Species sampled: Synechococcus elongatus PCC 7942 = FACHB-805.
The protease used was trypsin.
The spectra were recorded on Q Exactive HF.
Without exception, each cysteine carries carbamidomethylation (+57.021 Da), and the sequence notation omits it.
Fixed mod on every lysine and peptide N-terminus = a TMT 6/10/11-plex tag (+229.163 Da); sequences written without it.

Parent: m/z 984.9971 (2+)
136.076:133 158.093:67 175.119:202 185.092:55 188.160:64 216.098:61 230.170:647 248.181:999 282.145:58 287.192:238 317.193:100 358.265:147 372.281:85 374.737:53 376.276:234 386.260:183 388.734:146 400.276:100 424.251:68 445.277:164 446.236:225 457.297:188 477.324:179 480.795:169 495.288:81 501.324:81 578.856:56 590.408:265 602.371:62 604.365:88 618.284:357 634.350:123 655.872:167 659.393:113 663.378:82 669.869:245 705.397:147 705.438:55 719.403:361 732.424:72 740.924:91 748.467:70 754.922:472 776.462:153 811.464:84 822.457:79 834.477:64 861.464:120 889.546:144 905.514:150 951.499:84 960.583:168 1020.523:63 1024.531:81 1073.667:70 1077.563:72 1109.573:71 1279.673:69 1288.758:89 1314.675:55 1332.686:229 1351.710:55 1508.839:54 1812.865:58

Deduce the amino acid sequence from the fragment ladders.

For the precursor at m/z 984.9971 in charge state 2+, the neutral mass is 1967.980 Da.

y series | from C-terminus | start H2O + H+ (19.018):
y1 175.119: +156.101 = R
y3 317.193: +142.074 = perhaps A + A
y4 446.236: +129.043 = E
y6 618.284: +172.048 = a gap that may be D + G (this step gives no order)
From the last y ion up to MH+: 1350.70 = a gap (residues unknown)

Reading the b ions from the N-terminus, with a proton (1.007) as the start:
b1 287.192: +286.185 = G with the terminal +229.16
b2 386.260: +99.068 = V
b3 457.297: +71.037 = A
b4 604.365: +147.068 = F
b5 732.424: +128.059 = Q
b6 861.464: +129.040 = E
b7 1024.531: +163.067 = Y
b(n) 1351.710: +327.179 = a gap (residues unknown)

Reading, N- to C-terminus: GVAFQEY[gap 327.179][gap 172.048]E[gap 142.074]R (unresolved stretches are given as masses).

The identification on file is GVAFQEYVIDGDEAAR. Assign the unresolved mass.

327.179 Da is VID, whose residues add up to 327.179.
172.048 Da is GD, whose residues add up to 172.048.
142.074 Da is AA, whose residues add up to 142.074.
The peptide's calculated mass is 1967.979 Da.

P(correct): 99%
Interpreted peaks: y1 (175.119), y3 (317.193), y4 (446.236), y6 (618.284), b1 (287.192), b2 (386.260), b3 (457.297), b4 (604.365), b5 (732.424), b6 (861.464), b7 (1024.531), b10 (1351.710), y1-NH3 (158.093), a2 (358.265), imm Y (136.076), tag ion (230.170)